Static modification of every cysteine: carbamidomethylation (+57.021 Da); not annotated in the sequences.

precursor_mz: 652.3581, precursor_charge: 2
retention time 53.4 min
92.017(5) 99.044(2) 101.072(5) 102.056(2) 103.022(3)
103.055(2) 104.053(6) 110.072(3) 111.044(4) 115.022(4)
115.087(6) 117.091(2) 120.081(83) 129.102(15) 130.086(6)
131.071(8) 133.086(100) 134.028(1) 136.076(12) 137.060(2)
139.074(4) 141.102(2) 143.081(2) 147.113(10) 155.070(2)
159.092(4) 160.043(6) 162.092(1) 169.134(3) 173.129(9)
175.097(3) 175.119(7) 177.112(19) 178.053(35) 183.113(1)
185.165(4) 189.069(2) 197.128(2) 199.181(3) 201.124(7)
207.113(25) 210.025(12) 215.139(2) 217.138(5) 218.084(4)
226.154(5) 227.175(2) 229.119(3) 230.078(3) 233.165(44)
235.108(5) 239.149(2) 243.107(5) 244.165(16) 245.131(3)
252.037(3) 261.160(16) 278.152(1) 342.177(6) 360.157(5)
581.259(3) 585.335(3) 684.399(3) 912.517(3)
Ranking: {"FLMDLVNQVPK": "99%"}
Chemical formula: C60H98N14O16S
Theoretical neutral mass: 1302.7006 Da
Share of listed intensity explained: 39%
Cleavages seen: 6 of 10
Observed mass: 1302.702 Da
Residues the ladder does not order: F1-L2, D4-L5, N7-V9
Fragment assignments:
92.017(5)[unassigned] 99.044(2)[unassigned] 101.072(5)[immonium Q] 102.056(2)[unassigned] 103.022(3)[unassigned]
103.055(2)[unassigned] 104.053(6)[immonium M] 110.072(3)[unassigned] 111.044(4)[unassigned] 115.022(4)[unassigned]
115.087(6)[unassigned] 117.091(2)[unassigned] 120.081(83)[immonium F] 129.102(15)[y1-H2O] 130.086(6)[y1-NH3]
131.071(8)[unassigned] 133.086(100)[unassigned] 134.028(1)[unassigned] 136.076(12)[unassigned] 137.060(2)[unassigned]
139.074(4)[unassigned] 141.102(2)[unassigned] 143.081(2)[unassigned] 147.113(10)[y1] 155.070(2)[unassigned]
159.092(4)[unassigned] 160.043(6)[unassigned] 162.092(1)[unassigned] 169.134(3)[unassigned] 173.129(9)[unassigned]
175.097(3)[unassigned] 175.119(7)[unassigned] 177.112(19)[unassigned] 178.053(35)[unassigned] 183.113(1)[unassigned]
185.165(4)[unassigned] 189.069(2)[unassigned] 197.128(2)[unassigned] 199.181(3)[unassigned] 201.124(7)[unassigned]
207.113(25)[unassigned] 210.025(12)[unassigned] 215.139(2)[unassigned] 217.138(5)[unassigned] 218.084(4)[unassigned]
226.154(5)[y2-H2O] 227.175(2)[unassigned] 229.119(3)[unassigned] 230.078(3)[unassigned] 233.165(44)[a2]
235.108(5)[unassigned] 239.149(2)[unassigned] 243.107(5)[unassigned] 244.165(16)[y2] 245.131(3)[unassigned]
252.037(3)[unassigned] 261.160(16)[b2] 278.152(1)[unassigned] 342.177(6)[int VNQ] 360.157(5)[int LMD]
581.259(3)[unassigned] 585.335(3)[y5] 684.399(3)[y6] 912.517(3)[y8]

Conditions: The sample under study is from Xenopus laevis. Sample conditions: material: oocyte lysate, cross-linked, size-exclusion void-volume fractions; time: stage II oocyte. The protease used was trypsin. Instrument for these spectra: Q Exactive.